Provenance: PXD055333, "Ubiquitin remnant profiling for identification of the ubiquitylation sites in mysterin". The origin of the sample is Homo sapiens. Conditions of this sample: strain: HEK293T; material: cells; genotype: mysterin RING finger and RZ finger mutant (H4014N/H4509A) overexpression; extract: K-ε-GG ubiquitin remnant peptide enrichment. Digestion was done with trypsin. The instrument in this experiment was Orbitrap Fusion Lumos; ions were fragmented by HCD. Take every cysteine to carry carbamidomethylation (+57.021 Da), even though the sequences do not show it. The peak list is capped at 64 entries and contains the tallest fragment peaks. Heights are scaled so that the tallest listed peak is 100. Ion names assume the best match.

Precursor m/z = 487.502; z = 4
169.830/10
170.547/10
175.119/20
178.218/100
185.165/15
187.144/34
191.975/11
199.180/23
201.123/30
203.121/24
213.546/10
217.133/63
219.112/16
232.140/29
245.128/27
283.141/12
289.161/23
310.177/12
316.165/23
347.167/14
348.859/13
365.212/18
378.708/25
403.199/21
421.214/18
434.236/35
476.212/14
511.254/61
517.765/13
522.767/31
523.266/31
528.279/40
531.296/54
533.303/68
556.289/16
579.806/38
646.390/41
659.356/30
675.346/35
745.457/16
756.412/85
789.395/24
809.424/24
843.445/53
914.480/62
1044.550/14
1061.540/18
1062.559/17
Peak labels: y1 (175.119), int. PF-CO (217.133), int. FA (219.112), int. PF (245.128), y2 (289.161), int. PFA (316.165), y5++ (378.708), int. PFAS (403.199), b5-NH3 (511.254), y8-NH3++ (522.767), y8-NH3++ isotope (523.266), b5 (528.279), y3 (531.296), y9++ (579.806), y4 (659.356), b6 (675.346), y5 (756.412), b7 (789.395), y6 (843.445), y7 (914.480), y8 (1061.540)
Interpretation: KVEGNFNPFASPQK[GG]NR, probability 0.99
PTMs: a diglycine remnant of ubiquitin on K14
Formula: C85H131N27O26
Bond coverage: 11 of 15
Source protein: Protein ILRUN (ILRUN, Q9H6K1)
Residues: 205-220
Protein's organism: Homo sapiens
Neutral mass: 1945.979 Da
Stretches of unproven order: K1-N5